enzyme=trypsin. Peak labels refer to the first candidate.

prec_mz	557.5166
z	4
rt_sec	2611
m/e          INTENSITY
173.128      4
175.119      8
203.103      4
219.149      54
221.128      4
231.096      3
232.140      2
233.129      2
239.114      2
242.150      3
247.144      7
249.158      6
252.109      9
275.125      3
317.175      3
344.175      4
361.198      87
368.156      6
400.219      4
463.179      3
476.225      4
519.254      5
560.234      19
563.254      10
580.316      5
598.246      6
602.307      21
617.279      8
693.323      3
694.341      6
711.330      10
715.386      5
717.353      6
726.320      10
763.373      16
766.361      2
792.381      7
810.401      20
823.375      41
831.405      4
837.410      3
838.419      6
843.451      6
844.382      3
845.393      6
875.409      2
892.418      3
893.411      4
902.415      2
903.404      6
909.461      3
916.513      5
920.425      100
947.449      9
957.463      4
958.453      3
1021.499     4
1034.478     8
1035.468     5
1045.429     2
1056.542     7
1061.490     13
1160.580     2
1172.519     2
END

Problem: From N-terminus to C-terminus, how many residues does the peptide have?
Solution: 18 residues long.

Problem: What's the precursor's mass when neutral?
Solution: Mass (neutral) 2226.037 Da, computed as (m/z − 1.00728) × 4.

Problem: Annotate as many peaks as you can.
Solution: 175.119 -> y1 +R, 361.198 -> y2 +W, 476.225 -> y3 +D, 563.254 -> y4 +S, 726.320 -> y5 +Y, 823.375 -> y6 +P, 920.425 -> y7 +P, 1034.478 -> y8 +N, 247.144 -> b2 +FV, 844.382 -> b7, 957.463 -> b8 +L, 1056.542 -> b9 +V, 344.175 -> y2-NH3, 902.415 -> y7-H2O, 903.404 -> y7-NH3, 694.341 -> b12-NH3++, 219.149 -> a2, 203.103 -> int TE-CO, 231.096 -> int TE, 239.114 -> int HT, 252.109 -> int HN, 368.156 -> int TEH, 463.179 -> int PYSD, 560.234 -> int PPYSD

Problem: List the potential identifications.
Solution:
1. FVTEHTELVHNPPYSDWR [strong]
Likely also present: HHIDNVQITFKEPFGTEGR/4 at m/z 557.03, with 232.140 -> y2, 275.125 -> b2, 519.254 -> y5, 617.279 -> b5, 763.373 -> y7, 892.418 -> y8